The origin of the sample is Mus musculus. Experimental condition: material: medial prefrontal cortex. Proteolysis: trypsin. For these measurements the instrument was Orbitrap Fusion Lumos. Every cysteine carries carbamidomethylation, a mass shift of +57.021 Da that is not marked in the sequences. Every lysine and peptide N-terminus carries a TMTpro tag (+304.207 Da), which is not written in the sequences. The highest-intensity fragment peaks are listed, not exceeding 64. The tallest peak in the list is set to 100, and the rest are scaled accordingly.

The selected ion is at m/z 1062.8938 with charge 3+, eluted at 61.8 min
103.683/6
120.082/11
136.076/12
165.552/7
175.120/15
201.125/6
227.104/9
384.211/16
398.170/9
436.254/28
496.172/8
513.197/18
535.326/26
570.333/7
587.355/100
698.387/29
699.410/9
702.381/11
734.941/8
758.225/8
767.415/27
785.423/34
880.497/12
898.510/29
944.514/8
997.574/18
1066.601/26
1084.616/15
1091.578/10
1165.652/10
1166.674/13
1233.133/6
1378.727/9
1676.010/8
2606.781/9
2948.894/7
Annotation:
- imm. F, 120.082
- imm. Y, 136.076
- y1, 175.120
- internal SL, 201.125
- internal PE, 227.104
- internal PEGN, 398.170
- b1, 436.254
- internal PEGND, 513.197
- b2, 535.326
- y5-NH3, 570.333
- y5, 587.355
- b3, 698.387
- y6, 702.381
- b4-H2O, 767.415
- b4, 785.423
- b5-H2O, 880.497
- b5, 898.510
- y8, 944.514
- b6, 997.574
- b7-H2O, 1066.601
- b7, 1084.616
- y9, 1091.578
- y12, 1378.727
Assignment: MVYSLVSVPEGNDISSIFELDPTTLR
Confidence in the match: 0.99
Modifications: only the fixed ones
Molecular formula: C136[13C]7H229N31[15N]2O46S
Calculated monoisotopic mass: 3185.6491 Da
Error: +3.3 ppm
Cleavages seen: 13 of 25
Protein: Inositol 1,4,5-trisphosphate-gated calcium channel ITPR1 (Itpr1, P11881)
Protein's organism: Mus musculus
Precursor neutral mass: 3185.660 Da
Order not shown by the fragments: V8-I14, S15-I17, E19-L20, P22-L25